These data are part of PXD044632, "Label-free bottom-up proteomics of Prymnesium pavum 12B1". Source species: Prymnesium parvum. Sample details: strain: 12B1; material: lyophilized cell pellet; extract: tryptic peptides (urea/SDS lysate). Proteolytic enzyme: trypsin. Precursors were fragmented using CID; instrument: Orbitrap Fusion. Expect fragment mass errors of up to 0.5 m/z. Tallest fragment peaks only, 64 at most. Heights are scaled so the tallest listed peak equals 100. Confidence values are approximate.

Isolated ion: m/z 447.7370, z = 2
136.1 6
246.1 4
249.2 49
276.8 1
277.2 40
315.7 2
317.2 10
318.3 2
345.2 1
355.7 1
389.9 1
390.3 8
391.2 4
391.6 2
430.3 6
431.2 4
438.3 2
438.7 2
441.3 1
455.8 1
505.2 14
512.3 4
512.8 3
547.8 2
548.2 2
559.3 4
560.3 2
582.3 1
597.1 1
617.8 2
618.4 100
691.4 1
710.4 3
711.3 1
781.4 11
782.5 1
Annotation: 505.2 (y(4)); 618.4 (y(5)); 781.4 (y(6)); 277.2 (b(2)); 691.4 (b(5)); 249.2 (a(2)); 438.7 (precursor-H2O^2); 136.1 (immonium Y); 782.5 (y(6) M+1)
First choice: LYIDWGK
Est. probability: 98%
Mods: none; Chemical formula: C44H63N9O11; Bonds covered: 4 of 6; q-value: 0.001; Protein's organism: Prymnesium parvum; Measured neutral mass: 893.459 Da; Stretches of unproven order: D4-W5, G6-K7